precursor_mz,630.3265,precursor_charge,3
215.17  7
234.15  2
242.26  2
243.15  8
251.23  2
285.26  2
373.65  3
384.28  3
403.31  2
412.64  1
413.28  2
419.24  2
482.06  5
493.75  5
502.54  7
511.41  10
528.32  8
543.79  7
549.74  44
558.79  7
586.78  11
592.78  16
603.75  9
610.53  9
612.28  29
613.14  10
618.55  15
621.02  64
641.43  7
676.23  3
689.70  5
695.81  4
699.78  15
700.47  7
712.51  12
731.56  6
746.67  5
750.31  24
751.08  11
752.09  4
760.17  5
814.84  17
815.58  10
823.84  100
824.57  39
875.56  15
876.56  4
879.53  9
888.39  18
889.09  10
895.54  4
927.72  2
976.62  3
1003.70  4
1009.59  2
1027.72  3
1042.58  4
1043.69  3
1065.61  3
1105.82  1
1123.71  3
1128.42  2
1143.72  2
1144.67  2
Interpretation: IEFTGNK(+8)ETDK(+8)VYYR(+10) (prob. 99%)
Modifications: a heavy SILAC label on K7, a heavy SILAC label on K11 and a heavy SILAC label on R15; Intensity explained: 42%; Cleavages seen: 8 of 14; Neutral mass: 1887.958 Da; Residues the ladder does not order: G5-E8, T9-D10, Y13-R15
Peak annotations: a2 = 215.17, b2 = 243.15, y7++ = 482.06, y3 = 511.41, y13+++ = 549.74, y14+++ = 592.78, y4 = 610.53, y11++ = 699.78, y5 = 746.67, y12++ = 750.31, y13++ = 823.84, y14-H2O++ = 879.53, y14++ = 888.39, b8 = 927.72, b10 = 1143.72, b10 isotope = 1144.67

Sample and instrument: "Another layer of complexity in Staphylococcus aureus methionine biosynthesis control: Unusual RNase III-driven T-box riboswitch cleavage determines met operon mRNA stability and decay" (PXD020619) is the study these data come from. The sample analysed here came from Staphylococcus aureus subsp. aureus str. Newman. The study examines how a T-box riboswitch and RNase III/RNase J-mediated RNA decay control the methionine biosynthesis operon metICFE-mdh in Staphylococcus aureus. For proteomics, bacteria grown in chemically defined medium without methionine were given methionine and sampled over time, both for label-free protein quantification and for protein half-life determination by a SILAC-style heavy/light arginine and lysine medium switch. Sample details: strain: Newman; material: cells; medium: chemically defined medium without methionine; treatment: methionine addition after methionine deprivation; dose: 10 mM methionine. Digestion of the proteins employed trypsin. Fragments were measured at unit resolution, so match them within 0.5 m/z.